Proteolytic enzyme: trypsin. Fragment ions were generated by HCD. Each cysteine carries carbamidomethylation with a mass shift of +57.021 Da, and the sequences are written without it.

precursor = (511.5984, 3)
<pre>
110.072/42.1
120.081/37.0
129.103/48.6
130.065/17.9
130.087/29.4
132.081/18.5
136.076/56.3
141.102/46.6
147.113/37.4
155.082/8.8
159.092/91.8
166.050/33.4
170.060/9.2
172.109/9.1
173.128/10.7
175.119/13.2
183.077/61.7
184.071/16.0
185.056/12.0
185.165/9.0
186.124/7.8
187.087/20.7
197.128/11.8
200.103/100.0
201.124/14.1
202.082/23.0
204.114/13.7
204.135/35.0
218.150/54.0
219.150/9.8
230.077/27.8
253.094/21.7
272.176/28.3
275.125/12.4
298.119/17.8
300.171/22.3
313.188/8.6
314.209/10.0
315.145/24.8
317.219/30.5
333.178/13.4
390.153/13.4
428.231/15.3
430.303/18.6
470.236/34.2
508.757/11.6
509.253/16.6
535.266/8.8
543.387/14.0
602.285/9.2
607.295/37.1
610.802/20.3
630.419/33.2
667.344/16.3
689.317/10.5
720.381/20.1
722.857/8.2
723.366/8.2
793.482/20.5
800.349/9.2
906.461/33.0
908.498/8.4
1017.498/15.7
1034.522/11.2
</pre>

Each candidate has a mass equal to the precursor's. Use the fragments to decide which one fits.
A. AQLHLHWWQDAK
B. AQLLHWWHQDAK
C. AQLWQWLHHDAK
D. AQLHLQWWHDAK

Choice C (AQLWQWLHHDAK). b and y ion matches: 7 for A, 7 for B, 12 for C and 8 for D.

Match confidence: 99%
Fragment annotation:
200.103 → b2
159.092 → immonium W
183.077 → b2-NH3
218.150 → y2
129.103 → y1-H2O
110.072 → immonium H
147.113 → y1
607.295 → y5
470.236 → y4
906.461 → y7
130.087 → y1-NH3
272.176 → int(LW-CO)
315.145 → int(WQ)
300.171 → int(LW)
253.094 → int(HD)
610.802 → y9^2
720.381 → y6
509.253 → y8-NH3^2
667.344 → y10^2
1017.498 → y8-NH3
428.231 → int(QLW)
201.124 → y2-NH3
333.178 → y3
390.153 → int(HHD)
275.125 → int(HH)
508.757 → y8-H2O^2
1034.522 → y8
602.285 → y9-NH3^2
172.109 → a2
313.188 → b3
722.857 → y11-NH3^2
Looks chimeric with: NDYSLLLGK, charge 2, m/z 511.78; its peaks: y2 204.135, b2 230.077, y3 317.219, y4 430.303, y5 543.387, y6 630.419, y7 793.482